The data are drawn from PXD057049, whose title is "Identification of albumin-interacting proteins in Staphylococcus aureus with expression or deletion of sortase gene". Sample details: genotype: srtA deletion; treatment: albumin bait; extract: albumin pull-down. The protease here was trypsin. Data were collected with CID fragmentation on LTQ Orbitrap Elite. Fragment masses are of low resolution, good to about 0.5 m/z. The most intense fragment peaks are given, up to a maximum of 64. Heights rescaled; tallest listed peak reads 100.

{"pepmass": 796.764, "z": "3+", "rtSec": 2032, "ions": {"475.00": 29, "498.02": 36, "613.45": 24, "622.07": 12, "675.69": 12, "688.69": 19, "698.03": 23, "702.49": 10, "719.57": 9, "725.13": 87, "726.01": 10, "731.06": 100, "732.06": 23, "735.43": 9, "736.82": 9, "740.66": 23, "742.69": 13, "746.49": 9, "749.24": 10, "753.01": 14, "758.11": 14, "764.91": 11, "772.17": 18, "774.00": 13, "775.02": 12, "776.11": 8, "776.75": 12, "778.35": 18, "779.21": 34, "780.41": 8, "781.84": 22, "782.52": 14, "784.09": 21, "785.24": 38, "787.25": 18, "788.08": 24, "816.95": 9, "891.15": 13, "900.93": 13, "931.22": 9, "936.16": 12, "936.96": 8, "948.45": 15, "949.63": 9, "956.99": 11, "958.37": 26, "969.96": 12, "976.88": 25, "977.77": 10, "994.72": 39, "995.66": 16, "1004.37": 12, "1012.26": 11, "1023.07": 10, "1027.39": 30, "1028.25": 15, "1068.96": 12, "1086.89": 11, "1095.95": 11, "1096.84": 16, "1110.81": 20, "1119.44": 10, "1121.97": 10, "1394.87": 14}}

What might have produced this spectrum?
VVHTGDFKFDFTPVGKPANIAK
Reliability: high

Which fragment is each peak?
y6 at 613.45, y10 at 994.72, y12 2+ at 622.07, y14 2+ at 753.01, y15 2+ at 816.95, y18 2+ at 976.88, y19 2+ at 1027.39, y20 3+ at 731.06, b12 at 1394.87, b12 2+ at 698.03, b13 2+ at 746.49, b21 2+ at 1121.97, b13 3+ or y10 2+ at 498.02, y10 M+1 at 995.66

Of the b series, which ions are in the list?
b12, b13 and b21.

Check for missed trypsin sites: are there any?
1; cleavage was missed after K8.

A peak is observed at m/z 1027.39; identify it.
Ion y19 2+ is the peak at m/z 1027.39: the last 19 residues (TGDFKFDFTPVGKPANIAK), charge 2+.

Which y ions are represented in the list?
y6, y10, y12, y14, y15, y18, y19 and y20.